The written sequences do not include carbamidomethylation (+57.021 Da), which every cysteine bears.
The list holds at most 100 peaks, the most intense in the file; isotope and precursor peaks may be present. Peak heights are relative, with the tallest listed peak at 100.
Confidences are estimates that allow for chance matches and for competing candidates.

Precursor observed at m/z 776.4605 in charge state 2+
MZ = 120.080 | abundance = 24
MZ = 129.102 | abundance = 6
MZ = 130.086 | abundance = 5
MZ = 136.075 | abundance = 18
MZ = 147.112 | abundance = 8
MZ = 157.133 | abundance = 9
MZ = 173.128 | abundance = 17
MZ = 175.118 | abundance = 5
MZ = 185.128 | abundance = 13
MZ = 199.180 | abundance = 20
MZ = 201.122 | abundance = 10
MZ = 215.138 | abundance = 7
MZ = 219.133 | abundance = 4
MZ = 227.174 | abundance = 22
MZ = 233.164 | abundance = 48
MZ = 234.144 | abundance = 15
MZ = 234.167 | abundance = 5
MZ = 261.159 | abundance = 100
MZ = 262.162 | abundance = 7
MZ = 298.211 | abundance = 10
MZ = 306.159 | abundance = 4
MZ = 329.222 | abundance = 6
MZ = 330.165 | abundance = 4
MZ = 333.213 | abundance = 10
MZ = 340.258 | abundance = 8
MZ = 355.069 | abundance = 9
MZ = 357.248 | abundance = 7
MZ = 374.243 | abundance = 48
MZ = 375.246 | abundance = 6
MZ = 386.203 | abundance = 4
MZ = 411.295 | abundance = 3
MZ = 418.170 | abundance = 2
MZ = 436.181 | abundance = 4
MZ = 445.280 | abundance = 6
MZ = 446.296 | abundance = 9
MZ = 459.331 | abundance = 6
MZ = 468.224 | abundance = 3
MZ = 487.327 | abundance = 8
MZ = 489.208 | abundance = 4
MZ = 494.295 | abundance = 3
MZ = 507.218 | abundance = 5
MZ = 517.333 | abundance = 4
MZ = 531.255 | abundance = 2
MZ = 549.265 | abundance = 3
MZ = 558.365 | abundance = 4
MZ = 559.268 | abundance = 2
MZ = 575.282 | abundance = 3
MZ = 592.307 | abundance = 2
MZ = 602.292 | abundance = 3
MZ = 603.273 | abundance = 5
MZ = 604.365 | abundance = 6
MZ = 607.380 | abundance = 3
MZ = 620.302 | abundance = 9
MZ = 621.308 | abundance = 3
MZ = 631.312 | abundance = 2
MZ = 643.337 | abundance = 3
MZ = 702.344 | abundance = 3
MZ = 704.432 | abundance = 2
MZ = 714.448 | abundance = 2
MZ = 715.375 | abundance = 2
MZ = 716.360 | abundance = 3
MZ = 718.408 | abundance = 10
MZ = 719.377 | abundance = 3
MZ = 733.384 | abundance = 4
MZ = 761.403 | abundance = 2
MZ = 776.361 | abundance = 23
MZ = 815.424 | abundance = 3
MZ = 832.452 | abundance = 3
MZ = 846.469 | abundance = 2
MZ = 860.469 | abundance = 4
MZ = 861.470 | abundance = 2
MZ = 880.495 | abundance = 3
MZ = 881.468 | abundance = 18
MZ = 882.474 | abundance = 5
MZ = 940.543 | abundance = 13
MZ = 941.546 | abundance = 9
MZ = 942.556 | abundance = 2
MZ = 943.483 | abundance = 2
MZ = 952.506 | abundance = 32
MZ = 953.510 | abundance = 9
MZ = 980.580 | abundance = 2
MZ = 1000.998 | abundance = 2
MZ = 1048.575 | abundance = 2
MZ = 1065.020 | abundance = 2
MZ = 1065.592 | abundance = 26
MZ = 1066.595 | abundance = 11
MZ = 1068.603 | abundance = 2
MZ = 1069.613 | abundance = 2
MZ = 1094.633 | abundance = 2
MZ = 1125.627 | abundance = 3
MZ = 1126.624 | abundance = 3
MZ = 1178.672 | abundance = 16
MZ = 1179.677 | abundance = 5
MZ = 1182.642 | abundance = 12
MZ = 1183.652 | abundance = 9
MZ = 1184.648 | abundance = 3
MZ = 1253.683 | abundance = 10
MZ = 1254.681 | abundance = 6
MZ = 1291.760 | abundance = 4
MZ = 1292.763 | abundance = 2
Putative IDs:
- FLIIIAYNSALVSK [high, 99%]
Molecular formula: C75H122N16O19 | Precursor mass error: -0.5 ppm | Share of listed intensity explained: 66% | Bonds covered: 12 of 13 | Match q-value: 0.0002 | Order not shown by the fragments: F1-L2
Fragment assignments:
| m/z | ion |
|---|---|
| 120.080 | imm(F) |
| 129.102 | y1-H2O+ |
| 130.086 | y1-NH3+ |
| 136.075 | imm(Y) |
| 147.112 | y1+ |
| 157.133 | IA-CO internal |
| 185.128 | IA internal |
| 199.180 | LI-CO internal |
| 227.174 | LI internal |
| 233.164 | a2+ |
| 234.144 | y2+ |
| 234.167 | a2+ iso1 |
| 261.159 | b2+ |
| 262.162 | b2+ iso1 |
| 298.211 | IIA internal |
| 333.213 | y3+ |
| 340.258 | LII internal |
| 374.243 | b3+ |
| 375.246 | b3+ iso1 |
| 386.203 | NSAL internal |
| 411.295 | IIIA internal |
| 436.181 | AYNS internal |
| 446.296 | y4+ |
| 459.331 | a4+ |
| 487.327 | b4+ |
| 517.333 | y5+ |
| 604.365 | y6+ |
| 718.408 | y7+ |
| 881.468 | y8+ |
| 882.474 | y8+ iso1 |
| 952.506 | y9+ |
| 953.510 | y9+ iso1 |
| 1065.592 | y10+ |
| 1066.595 | y10+ iso1 |
| 1178.672 | y11+ |
| 1179.677 | y11+ iso1 |
| 1291.760 | y12+ |
| 1292.763 | y12+ iso1 |

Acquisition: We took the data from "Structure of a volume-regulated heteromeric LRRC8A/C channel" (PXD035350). The study covers Homo sapiens and Mus musculus. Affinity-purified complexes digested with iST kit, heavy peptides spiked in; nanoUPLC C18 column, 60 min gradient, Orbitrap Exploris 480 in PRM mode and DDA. Proteolysis was carried out with trypsin. Recorded on Orbitrap Exploris 480.